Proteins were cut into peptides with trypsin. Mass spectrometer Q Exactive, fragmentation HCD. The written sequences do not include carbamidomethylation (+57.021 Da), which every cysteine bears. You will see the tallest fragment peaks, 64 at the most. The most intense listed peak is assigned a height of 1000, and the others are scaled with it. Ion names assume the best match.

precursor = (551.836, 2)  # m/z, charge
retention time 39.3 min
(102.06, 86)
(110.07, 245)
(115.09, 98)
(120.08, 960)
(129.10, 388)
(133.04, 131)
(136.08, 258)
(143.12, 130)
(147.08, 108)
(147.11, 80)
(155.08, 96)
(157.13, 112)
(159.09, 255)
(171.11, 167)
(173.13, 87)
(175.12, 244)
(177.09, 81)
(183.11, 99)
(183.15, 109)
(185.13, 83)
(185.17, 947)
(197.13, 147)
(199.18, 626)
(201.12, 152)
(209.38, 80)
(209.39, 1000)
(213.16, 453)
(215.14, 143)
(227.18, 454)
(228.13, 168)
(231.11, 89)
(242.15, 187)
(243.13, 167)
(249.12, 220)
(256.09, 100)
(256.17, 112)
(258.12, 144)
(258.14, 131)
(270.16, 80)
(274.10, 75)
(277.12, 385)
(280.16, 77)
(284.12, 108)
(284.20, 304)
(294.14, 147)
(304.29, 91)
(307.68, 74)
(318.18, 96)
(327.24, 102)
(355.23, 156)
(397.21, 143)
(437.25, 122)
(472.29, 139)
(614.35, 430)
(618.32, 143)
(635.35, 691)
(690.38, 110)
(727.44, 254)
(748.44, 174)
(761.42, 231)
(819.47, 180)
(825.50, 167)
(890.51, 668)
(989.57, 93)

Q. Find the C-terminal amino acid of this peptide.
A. Y = tyrosine.

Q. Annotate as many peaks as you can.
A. 437.25 [y3 +VRY]; 635.35 [y5 +PT]; 318.18 [y5++]; 748.44 [y6 +L]; 819.47 [y7 +A]; 890.51 [y8 +A]; 989.57 [y9 +V]; 213.16 [b2 +IV]; 284.20 [b3 +A]; 355.23 [b4 +A]; 618.32 [y5-NH3]; 185.17 [a2]; 327.24 [a4]; 242.15 [internal-VAA]; 256.17 [internal-AAL]; 136.08 [immonium Y]

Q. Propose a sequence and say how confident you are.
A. IVAALPTVRY - almost certain, 99%